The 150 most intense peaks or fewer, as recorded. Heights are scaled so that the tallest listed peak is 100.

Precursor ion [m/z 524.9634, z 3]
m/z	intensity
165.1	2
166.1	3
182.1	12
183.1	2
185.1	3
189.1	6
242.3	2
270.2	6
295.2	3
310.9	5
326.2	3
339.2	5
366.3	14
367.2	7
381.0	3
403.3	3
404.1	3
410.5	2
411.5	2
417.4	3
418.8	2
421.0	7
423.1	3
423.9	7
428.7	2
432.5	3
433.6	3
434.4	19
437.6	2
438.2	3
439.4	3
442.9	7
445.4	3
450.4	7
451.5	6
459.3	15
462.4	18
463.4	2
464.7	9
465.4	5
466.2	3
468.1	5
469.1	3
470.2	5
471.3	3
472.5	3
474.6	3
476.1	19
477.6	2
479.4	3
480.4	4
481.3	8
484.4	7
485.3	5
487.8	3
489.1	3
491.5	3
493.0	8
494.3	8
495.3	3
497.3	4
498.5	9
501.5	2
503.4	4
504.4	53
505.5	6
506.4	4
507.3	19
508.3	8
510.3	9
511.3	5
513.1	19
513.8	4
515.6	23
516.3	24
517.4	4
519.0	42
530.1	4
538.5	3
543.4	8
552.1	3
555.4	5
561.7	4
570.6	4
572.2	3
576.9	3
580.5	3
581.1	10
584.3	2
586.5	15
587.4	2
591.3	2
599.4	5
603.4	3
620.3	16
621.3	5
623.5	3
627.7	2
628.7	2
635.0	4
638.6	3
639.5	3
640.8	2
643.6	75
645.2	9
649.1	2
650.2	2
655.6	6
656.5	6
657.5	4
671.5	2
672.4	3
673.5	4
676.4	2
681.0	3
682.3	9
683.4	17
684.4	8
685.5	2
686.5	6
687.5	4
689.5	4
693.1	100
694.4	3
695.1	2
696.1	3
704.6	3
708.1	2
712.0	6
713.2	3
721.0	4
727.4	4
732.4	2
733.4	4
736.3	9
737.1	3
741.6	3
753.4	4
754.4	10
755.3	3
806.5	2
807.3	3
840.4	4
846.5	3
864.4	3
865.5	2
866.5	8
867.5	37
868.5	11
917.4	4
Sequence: TSVNIPDLLPGRKY
Conf.: 0.99
Modifications: none | Chemical formula: C71H117N19O21 | Error: +0.8 ppm | Share of listed intensity explained: 29% | Cleavages seen: 8 of 13 | Source protein: Fibronectin (FN1, P02751) | Precursor neutral mass: 1571.868 Da | Order taken from the database: I5-D7, P10-K13
Labelled peaks:
m/z 182.1: y1
m/z 189.1: b2
m/z 462.4: y12 3+
m/z 464.7: b13 3+
m/z 519.0: precursor-H2O 3+
m/z 586.5: y10 2+
m/z 620.3: y5
m/z 621.3: y5 M+1
m/z 643.6: y11 2+
m/z 693.1: y12 2+
m/z 733.4: y6
m/z 736.3: y13 2+
m/z 840.4: b8
m/z 846.5: y7

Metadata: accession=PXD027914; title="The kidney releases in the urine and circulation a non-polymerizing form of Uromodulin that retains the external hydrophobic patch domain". The sample originates from Homo sapiens. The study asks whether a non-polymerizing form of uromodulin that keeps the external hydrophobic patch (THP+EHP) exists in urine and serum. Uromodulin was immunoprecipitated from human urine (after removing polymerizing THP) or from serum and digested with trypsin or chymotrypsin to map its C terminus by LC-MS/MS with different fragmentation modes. Conditions of this sample: method: Orbitrap Fusion Lumos, chymotrypsin digest, CID. The protease used was chymotrypsin. Note that fragmentation was by CID. Fragment tolerance: 0.5 m/z.